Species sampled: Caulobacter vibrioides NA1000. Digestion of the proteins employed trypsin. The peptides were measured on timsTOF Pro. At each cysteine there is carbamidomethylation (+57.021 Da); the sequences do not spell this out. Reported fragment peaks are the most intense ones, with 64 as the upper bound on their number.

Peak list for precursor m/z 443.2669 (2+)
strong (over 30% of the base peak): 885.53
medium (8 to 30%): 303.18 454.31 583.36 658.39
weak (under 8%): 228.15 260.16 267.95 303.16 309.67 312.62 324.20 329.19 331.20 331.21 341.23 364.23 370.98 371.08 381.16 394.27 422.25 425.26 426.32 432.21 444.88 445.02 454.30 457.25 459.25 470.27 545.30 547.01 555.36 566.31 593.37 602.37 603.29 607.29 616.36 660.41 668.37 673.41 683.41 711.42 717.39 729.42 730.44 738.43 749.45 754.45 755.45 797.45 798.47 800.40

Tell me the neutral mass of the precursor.
M = (m/z − 1.00728) × 2 = 884.519 Da.

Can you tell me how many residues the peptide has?
Peptide length = 7 residues.

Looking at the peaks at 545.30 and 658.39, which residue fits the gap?
The spacing of 113.09 matches leucine or isoleucine (L/I), whose residue mass is 113.08.

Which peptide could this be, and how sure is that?
ARLLEQR
Confidence: 0.95

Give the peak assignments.
y(2) at 303.18 | y(4) at 545.30 | y(5) at 658.39 | b(2) at 228.15 | b(3) at 341.23 | b(4) at 454.31 | b(5) at 583.36 | b(6) at 711.42 | y(6)-NH3 at 797.45 | b(3)-NH3 at 324.20 | p at 885.53

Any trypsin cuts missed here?
Yes: after R2 (1 in all).

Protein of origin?
Host cell attachment protein (CCNA_02604, A0A0H3CAZ2), residues 17 to 23.

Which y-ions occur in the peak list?
y2, y4 and y5.

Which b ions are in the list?
b2, b3, b4, b5 and b6.